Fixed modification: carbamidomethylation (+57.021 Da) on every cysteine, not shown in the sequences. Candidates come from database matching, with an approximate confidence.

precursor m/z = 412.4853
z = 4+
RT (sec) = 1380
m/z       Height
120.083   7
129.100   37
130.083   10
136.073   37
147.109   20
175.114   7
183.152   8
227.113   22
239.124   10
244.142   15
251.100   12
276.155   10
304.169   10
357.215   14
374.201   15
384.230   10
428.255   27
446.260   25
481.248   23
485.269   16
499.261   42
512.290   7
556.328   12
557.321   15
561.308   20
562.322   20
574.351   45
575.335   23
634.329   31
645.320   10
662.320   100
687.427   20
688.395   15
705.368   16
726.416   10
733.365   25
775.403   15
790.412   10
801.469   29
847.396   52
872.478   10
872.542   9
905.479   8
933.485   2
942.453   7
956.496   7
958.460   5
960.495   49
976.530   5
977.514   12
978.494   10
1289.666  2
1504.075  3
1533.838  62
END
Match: LSRPASYANIKEAVK, probable, 90%
Mods: none
Formula: C73H123N21O22
Calculated mass: 1645.9152 Da
Cleavages seen: 8 of 14
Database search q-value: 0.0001
Annotation: y1-H2O at 129.100, y1-NH3 at 130.083, imm. Y at 136.073, y1 at 147.109, b3 at 357.215, y4-H2O at 428.255, y4 at 446.260, internal-NIKE at 485.269, y5-NH3 at 557.321, y5 at 574.351, y6 at 687.427, b7 at 775.403, y7 at 801.469, b9-H2O at 942.453, b9 at 960.495, y14 at 1533.838

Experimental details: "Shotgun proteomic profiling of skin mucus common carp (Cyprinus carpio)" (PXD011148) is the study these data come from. Sample species: Cyprinus carpio. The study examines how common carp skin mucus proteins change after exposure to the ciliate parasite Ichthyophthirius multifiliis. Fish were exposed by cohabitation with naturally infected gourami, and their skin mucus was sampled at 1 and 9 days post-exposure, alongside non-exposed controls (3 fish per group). Mucus solubilized in urea/thiourea/CHAPS lysis buffer, sonicated; 1D SDS-PAGE, silver staining, in-gel trypsin digestion; nano-LC on a 25 cm PepMap C18 column, TripleTOF 5600+ with IDA library runs and SWATH quantification. Sample details: material: skin mucus; treatment: Ichthyophthirius multifiliis exposure by cohabitation; time: 9 days post-exposure; group: exposed 9 days. Protein digestion was performed with trypsin. MS/MS acquired on TripleTOF 5600.